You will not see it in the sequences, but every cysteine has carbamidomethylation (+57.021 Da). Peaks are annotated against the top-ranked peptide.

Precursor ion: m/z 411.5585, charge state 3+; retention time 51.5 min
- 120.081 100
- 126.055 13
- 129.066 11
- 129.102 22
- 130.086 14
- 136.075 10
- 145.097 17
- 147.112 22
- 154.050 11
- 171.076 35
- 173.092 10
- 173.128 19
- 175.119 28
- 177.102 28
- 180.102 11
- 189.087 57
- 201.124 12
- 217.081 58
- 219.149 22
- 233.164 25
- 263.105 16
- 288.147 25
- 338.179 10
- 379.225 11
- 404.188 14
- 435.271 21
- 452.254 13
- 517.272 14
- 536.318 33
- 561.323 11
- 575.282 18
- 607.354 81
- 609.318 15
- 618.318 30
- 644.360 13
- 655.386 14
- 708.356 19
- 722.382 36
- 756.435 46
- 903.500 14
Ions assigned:
| m/z | ion |
|---|---|
| 147.112 | y1 +K |
| 655.386 | y6 |
| 756.435 | y7 +T |
| 903.500 | y8 +F |
| 452.254 | y8 2+ |
| 217.081 | b2 +SE |
| 129.102 | y1-H2O |
| 130.086 | y1-NH3 |
| 189.087 | a2 |
| 120.081 | Imm-F |
ID: SELFTARPPSK
Confidence: near certain
Formula: C55H89N15O17; Share of listed intensity explained: 37%; Bonds covered: 5 of 10; Precursor neutral mass: 1231.654 Da; Residues whose order the peaks leave open: S1-E2, A6-S10
Probable second peptide in the scan: TDATFIR, charge 2, m/z 412.22; its peaks: y1 175.119, y3 435.271, y4 536.318, y5 607.354, y6 722.382

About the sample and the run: Enzymatic digestion was performed using trypsin. The fragments were produced by HCD.